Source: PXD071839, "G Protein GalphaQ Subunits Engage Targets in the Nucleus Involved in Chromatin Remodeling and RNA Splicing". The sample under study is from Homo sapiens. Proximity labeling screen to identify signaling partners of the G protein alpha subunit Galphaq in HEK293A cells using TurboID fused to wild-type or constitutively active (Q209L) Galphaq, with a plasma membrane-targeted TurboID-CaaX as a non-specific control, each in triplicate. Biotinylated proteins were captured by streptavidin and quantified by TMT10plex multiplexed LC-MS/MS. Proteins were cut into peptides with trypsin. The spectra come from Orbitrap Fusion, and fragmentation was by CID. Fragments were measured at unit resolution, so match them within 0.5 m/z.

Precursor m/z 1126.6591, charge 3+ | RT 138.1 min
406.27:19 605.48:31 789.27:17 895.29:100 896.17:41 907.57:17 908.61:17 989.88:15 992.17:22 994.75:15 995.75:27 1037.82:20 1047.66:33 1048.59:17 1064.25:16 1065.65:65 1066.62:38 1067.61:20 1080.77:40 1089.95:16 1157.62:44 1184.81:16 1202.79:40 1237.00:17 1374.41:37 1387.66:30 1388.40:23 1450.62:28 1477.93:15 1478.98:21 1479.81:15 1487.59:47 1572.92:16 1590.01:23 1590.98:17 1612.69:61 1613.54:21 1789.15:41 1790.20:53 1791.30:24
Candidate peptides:
1) (+304.21)-TPSFGISAPQVSIPDVNVNLK(+304.21)GPK(+304.21) [90%]
Mass error: +0.4 ppm | Bond coverage: 9 of 23 | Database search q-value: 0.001 | Source protein: Neuroblast differentiation-associated protein AHNAK (AHNAK, Q09666) | Residues: 5184-5207 | Taxon: Homo sapiens | Observed mass: 3376.955 Da | Order not shown by the fragments: P2-I6, P9-I13, P14-D15, N17-L20, G22-K24
Peak assignments:
m/z 605.48: y3 +GPK(+304.21)
m/z 1037.82: y4 +K(+304.21)
m/z 1477.93: y8
m/z 789.27: y9(2+) +V
m/z 1789.15: y11 +PD
m/z 895.29: y11(2+)
m/z 1157.62: y16(2+)
m/z 406.27: b1 +(+304.21)-T
m/z 907.57: b6
m/z 994.75: b7 +S
m/z 1065.65: b8 +A
m/z 1590.01: b13
m/z 1387.66: b21(2+)
m/z 1047.66: b8-H2O
m/z 1572.92: b13-NH3
m/z 1048.59: b8-H2O 13C
m/z 1066.62: b8 13C
m/z 1590.98: b13 13C
m/z 1790.20: y11 13C